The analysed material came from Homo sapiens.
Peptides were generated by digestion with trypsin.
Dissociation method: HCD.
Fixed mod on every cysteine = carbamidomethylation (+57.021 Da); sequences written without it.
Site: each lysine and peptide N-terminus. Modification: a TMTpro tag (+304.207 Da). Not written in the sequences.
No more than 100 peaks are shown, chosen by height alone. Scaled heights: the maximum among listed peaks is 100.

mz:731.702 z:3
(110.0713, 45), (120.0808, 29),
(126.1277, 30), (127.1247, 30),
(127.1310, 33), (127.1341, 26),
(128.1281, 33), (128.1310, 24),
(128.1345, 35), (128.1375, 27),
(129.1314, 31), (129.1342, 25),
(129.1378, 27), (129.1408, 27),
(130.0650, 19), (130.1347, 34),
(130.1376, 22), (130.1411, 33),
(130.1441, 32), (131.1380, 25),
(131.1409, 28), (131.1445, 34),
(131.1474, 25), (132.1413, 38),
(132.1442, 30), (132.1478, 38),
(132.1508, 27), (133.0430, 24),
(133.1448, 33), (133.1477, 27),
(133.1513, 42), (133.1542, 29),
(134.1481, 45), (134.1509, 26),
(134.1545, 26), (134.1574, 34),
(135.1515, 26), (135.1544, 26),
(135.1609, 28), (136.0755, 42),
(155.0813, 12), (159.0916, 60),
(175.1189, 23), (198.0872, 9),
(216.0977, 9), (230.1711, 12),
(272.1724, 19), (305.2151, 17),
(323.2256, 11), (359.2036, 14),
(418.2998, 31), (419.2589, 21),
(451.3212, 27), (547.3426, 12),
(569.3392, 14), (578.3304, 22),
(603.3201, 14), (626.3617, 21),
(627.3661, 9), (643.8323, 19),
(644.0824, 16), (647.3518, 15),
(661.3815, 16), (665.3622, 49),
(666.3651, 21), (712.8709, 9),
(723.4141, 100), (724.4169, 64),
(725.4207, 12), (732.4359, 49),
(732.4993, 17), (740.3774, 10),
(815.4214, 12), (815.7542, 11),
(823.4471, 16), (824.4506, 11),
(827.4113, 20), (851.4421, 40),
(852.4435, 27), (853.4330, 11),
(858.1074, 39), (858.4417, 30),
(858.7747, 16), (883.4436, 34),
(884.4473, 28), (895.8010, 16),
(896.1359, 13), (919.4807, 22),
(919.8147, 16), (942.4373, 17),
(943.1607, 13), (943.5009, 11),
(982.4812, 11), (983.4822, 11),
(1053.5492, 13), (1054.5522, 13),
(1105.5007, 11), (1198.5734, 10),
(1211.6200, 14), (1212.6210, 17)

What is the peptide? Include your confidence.
1. ICSWMGTGLCPGPLSPR (99%)

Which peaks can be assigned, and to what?
723.41 y7, 724.42 y7 M+1, 159.09 imm W, 665.36 b3, 134.15 tag reporter, 133.15 tag reporter, 851.44 b4, 132.14 tag reporter, 132.15 tag reporter, 128.13 tag reporter, 130.13 tag reporter, 131.14 tag reporter, 134.16 tag reporter, 883.44 y8, 130.14 tag reporter, 127.13 tag reporter, 133.14 tag reporter, 128.13 tag reporter, 130.14 tag reporter, 418.30 b1, 129.13 tag reporter, 127.12 tag reporter, 126.13 tag reporter, 132.14 tag reporter, 133.15 tag reporter, 884.45 y8 M+1, 131.14 tag reporter, 135.16 tag reporter, 129.14 tag reporter, 132.15 tag reporter, 133.15 tag reporter, 852.44 b4 M+1, 129.14 tag reporter, 128.14 tag reporter, 135.15 tag reporter, 135.15 tag reporter, 127.13 tag reporter, 134.15 tag reporter, 134.15 tag reporter, 131.15 tag reporter, 129.13 tag reporter, 131.14 tag reporter, 133.04 imm C(cam), 128.13 tag reporter, 175.12 y1, 578.33 b2, 130.14 tag reporter, 626.36 y6, 666.37 b3 M+1, 272.17 y2, 305.22 cleaved tag, 1212.62 y12 M+1, 823.45 a4, 647.35 b3-H2O, 359.20 y3, 569.34 y5, 1211.62 y12, 1054.55 y10 M+1, 1053.55 y10, 155.08 internal-PG, 725.42 y7 M+2, 982.48 b5, 983.48 b5 M+1, 824.45 a4 M+1, 627.37 y6 M+1, 216.10 internal-GTG, 198.09 internal-GTG-H2O

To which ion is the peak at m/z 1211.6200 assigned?
Ion y12 is the peak at m/z 1211.6200: the last 12 residues (GTGLCPGPLSPR), charge 1+.